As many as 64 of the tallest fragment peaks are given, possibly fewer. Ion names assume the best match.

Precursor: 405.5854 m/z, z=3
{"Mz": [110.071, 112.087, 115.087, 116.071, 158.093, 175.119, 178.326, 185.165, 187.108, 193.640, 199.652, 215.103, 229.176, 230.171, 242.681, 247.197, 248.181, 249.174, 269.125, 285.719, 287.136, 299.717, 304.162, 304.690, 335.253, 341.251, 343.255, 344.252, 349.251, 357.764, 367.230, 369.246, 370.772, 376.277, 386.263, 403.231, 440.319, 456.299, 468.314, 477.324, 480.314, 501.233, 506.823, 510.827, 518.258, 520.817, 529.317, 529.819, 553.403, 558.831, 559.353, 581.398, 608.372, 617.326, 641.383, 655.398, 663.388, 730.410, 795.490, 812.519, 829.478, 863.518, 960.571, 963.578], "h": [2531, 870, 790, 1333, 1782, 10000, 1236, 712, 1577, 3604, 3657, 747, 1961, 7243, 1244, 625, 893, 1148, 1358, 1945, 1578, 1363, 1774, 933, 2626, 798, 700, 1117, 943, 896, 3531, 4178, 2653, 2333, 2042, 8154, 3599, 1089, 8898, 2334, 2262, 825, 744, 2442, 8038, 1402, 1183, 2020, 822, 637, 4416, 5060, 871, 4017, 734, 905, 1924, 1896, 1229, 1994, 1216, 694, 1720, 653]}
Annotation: imm. R-17 = 112.087; y1-17 = 158.093; y1 = 175.119; VD-28 internal = 187.108; b1^2 = 193.640; VD internal = 215.103; intact tag = 230.171; y2-17 = 287.136; b3^2 = 299.717; y2 = 304.162; b4^2 = 349.251; y3 = 403.231; b6^2 = 456.299; b2-17 = 468.314; y4-17 = 501.233; y4 = 518.258; b7^2 = 520.817; b3-17 = 581.398; y5 = 617.326; y6 = 730.410; b5-17 = 795.490; b5 = 812.519; y7 = 829.478
Match: (tmt)-RVLVDVER (very strong, 99%)
Modified residues: a TMT 6/10/11-plex tag on the N-terminus; Elemental formula: C50[13C]4H96N15[15N]O15; Calculated mass: 1213.7346 Da; Precursor error: -0.2 ppm; Intensity explained: 52%; Backbone bonds with an ion: 7 of 7; Residues whose order the peaks leave open: none

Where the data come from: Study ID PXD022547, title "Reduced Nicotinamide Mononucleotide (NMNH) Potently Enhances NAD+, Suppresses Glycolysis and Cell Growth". The material is from Homo sapiens. Sample details: material: cultured cells. Digestion of the proteins employed trypsin. Spectra were acquired by HCD fragmentation; the instrument was Orbitrap Fusion Lumos.